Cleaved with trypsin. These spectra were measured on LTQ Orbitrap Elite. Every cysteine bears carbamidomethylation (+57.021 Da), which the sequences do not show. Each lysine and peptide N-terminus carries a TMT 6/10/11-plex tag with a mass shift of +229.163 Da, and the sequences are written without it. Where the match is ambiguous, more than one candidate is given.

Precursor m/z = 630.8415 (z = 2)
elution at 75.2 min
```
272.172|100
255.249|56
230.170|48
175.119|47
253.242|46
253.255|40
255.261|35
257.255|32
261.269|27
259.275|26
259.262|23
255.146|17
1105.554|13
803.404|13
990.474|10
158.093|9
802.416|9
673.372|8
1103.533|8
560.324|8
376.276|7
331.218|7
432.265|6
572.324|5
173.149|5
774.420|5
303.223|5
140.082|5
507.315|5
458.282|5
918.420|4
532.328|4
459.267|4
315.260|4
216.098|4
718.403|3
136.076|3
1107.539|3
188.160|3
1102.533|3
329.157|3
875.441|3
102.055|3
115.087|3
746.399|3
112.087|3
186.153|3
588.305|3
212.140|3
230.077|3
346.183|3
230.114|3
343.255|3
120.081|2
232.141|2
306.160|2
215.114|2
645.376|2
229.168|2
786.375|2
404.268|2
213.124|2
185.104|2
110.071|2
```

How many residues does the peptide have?
The peptide has 9 residues.

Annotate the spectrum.
m/z 175.119: y1 +R
m/z 232.141: y2 +G
m/z 346.183: y3 +N
m/z 459.267: y4 +I
m/z 588.305: y5 +E
m/z 803.404: y7 +NT
m/z 918.420: y8 +D
m/z 343.255: b1 +L
m/z 458.282: b2 +D
m/z 572.324: b3 +N
m/z 673.372: b4 +T
m/z 802.416: b5 +E
m/z 158.093: y1-NH3
m/z 215.114: y2-NH3
m/z 329.157: y3-NH3
m/z 786.375: y7-NH3
m/z 315.260: a1
m/z 645.376: a4
m/z 774.420: a5
m/z 102.055: E immonium
m/z 112.087: R-NH3 immonium
m/z 230.170: tag ion

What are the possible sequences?
LDNTEINGR
Reliability: 99%

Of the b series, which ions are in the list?
b1, b2, b3, b4 and b5.

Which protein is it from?
Splicing factor, arginine/serine-rich 4/5/6 (MGAL_10B087037, A0A8B6FSC3), residues 214 to 222 (other genes whose proteins hold it: 2).

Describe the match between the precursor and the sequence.
Compared with the calculated m/z (630.8409), the error amounts to +0.9 ppm.

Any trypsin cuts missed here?
None present.